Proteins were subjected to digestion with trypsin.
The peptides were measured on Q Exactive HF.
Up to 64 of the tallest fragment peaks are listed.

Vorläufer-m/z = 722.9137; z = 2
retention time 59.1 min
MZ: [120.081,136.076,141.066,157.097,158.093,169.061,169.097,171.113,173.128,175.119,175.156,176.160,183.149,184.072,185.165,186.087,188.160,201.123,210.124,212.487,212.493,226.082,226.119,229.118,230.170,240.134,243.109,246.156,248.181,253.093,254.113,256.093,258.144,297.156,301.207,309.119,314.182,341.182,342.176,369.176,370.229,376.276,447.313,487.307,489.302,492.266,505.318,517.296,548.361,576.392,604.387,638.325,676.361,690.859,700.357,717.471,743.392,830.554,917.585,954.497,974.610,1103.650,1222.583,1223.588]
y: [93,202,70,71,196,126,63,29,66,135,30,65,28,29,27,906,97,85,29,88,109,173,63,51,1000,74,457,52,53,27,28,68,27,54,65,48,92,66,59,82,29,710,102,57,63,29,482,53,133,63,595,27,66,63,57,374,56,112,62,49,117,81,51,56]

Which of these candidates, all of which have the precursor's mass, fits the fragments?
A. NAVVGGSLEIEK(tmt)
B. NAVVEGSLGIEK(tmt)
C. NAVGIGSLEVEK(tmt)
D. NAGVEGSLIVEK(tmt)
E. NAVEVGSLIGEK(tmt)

(D)

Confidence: 99%
Assignments:
157.097 GV internal
158.093 a2
169.061 b2-NH3
173.128 SL-CO internal
186.087 b2
201.123 SL internal
226.082 b3-NH3
229.118 VE internal
230.170 tag ion
240.134 GSL-H2O internal
243.109 b3
258.144 GSL internal
314.182 a4
342.176 b4
376.276 y1
487.307 y2-H2O
505.318 y2
604.387 y3
717.471 y4
830.554 y5
917.585 y6
974.610 y7
1103.650 y8